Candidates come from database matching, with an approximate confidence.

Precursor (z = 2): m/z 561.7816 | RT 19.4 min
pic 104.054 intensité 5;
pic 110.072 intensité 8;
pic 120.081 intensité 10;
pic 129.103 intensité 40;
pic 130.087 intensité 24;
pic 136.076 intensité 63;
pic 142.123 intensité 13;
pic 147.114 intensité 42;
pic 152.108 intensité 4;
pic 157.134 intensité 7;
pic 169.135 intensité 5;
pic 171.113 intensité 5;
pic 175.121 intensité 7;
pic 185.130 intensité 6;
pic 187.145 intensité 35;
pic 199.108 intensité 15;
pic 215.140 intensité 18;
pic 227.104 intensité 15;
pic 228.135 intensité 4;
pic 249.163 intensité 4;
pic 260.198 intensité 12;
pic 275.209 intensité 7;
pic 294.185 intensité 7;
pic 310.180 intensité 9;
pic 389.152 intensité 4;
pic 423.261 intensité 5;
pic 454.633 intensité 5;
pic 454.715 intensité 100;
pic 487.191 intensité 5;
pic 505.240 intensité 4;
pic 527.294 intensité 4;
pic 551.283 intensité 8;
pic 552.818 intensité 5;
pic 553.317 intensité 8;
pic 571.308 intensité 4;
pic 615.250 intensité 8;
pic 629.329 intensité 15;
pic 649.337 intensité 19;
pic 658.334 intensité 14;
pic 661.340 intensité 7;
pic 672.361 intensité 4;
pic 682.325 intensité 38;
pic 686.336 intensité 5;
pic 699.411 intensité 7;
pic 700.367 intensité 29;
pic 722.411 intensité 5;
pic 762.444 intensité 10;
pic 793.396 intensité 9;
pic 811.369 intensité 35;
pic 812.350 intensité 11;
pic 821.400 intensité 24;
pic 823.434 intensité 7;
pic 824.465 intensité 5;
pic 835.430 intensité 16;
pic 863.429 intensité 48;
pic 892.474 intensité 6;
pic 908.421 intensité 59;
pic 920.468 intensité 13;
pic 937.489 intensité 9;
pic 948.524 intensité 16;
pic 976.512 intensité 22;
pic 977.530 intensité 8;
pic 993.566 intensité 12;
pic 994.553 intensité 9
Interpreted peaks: {"147.114": "y1", "294.185": "y2", "551.283": "y4", "682.325": "y5", "811.369": "y6", "908.421": "y7", "454.715": "y7^2", "505.240": "y8^2", "215.140": "b2", "129.103": "y1-18", "130.087": "y1-17", "812.350": "b7-17", "187.145": "a2", "171.113": "TP-28 internal", "199.108": "TP internal", "227.104": "PE internal", "389.152": "MEQ internal", "487.191": "PEME internal", "615.250": "PEMEQ internal", "104.054": "immonium M", "120.081": "immonium F"}
Leading candidate: LTPEMEQFK, 99%
Molecular formula: C50H79N11O16S; Cleavages seen: 7 of 8; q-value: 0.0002; From protein: Small acid-soluble spore protein, alpha/beta-type, conserved site (DEACI_0850, A0A8S0X0S5); Protein positions: 11-19; Organism: Acididesulfobacillus acetoxydans; Order taken from the database: E6-Q7
Likely also present: LREAGMYVIGMGEKK [z=3] - y2 275.209, b5 527.294, y6 649.337, b6 658.334, b7 821.400, b8 920.468

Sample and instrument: Sample: Acididesulfobacillus acetoxydans. Cleaved with trypsin. Mass spectrometer: Orbitrap Exploris 480. Fragmentation method: HCD.